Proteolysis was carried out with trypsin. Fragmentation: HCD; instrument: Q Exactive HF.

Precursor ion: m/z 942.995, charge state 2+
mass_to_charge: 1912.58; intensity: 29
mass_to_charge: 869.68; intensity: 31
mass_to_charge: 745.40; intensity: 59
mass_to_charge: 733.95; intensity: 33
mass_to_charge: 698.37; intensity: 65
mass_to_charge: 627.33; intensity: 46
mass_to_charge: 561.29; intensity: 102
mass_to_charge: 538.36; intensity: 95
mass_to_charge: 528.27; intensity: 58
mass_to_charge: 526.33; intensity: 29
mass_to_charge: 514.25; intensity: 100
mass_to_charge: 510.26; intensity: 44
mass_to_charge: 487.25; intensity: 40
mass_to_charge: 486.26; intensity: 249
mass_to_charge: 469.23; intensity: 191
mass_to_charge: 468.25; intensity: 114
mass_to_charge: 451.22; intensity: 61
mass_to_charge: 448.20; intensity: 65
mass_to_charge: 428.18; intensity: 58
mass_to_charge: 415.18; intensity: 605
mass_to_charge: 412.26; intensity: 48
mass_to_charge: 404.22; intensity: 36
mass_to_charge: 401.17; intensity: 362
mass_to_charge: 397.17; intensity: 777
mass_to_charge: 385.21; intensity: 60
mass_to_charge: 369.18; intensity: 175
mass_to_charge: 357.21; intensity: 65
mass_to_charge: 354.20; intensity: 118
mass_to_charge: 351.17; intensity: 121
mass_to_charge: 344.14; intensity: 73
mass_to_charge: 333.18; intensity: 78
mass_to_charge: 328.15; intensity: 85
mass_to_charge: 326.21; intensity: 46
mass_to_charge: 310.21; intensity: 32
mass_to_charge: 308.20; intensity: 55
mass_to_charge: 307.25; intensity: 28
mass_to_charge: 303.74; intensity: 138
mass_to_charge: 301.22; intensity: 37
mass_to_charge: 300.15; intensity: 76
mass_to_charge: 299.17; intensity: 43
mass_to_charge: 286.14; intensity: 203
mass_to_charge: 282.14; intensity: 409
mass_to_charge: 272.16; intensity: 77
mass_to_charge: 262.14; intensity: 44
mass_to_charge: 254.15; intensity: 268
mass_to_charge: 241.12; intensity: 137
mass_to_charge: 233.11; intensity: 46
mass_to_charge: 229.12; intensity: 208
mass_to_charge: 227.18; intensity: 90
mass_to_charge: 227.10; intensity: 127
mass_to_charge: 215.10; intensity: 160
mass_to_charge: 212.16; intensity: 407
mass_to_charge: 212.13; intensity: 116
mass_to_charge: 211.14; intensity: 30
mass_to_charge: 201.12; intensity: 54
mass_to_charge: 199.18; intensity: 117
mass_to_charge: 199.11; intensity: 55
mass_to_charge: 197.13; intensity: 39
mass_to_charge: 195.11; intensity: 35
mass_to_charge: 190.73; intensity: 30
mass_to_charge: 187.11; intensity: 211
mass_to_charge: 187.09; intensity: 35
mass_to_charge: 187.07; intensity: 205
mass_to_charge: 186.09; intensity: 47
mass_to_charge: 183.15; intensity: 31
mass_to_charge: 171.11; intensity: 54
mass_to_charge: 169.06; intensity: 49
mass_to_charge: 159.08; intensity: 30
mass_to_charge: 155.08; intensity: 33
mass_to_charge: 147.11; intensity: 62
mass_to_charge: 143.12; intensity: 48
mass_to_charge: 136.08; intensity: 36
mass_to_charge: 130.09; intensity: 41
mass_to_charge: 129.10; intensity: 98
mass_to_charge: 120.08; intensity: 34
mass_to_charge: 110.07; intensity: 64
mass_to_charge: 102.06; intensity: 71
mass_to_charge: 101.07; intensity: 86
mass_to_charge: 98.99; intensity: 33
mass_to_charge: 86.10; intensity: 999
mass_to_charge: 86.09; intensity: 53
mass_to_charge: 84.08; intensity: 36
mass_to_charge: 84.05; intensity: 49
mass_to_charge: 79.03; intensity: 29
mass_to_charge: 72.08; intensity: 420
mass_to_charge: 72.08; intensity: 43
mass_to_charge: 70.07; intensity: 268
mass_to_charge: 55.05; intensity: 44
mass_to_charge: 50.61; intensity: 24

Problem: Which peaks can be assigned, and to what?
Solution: 147.11 = y1, 262.14 = y2, 333.18 = y3, 448.20 = y4, 561.29 = y5, 745.40 = y7, 187.07 = b2, 300.15 = b3, 415.18 = b4, 514.25 = b5, 129.10 = y1-H2O, 130.09 = y1-NH3, 169.06 = b2-H2O, 282.14 = b3-H2O, 397.17 = b4-H2O, 102.06 = a1, 159.08 = a2, 272.16 = a3, 486.26 = a5, 143.12 = internal GI-CO, 171.11 = internal GI, 187.11 = internal DV-CO, 197.13 = internal VP, 199.11 = internal PE-CO, 199.18 = internal IL-CO, 201.12 = internal SL, 215.10 = internal DV, 227.10 = internal PE, 227.18 = internal IL, 229.12 = internal ID, 286.14 = internal GID, 328.15 = internal PET, 385.21 = internal GIDV, 528.27 = internal PETSL, 627.33 = internal PETSLV, 70.07 = imm P, 72.08 = imm V, 84.05 = imm E-H2O, 84.08 = imm K-NH3, 86.10 = imm L/I

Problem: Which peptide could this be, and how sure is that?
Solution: EGIDVPETSLVAILDADK [99%]

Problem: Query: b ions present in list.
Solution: b2, b3, b4 and b5.

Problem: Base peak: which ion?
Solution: The peak at m/z 86.10 comes from imm L/I, that is, the immonium ion of leucine or isoleucine.

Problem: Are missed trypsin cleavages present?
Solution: No missed sites.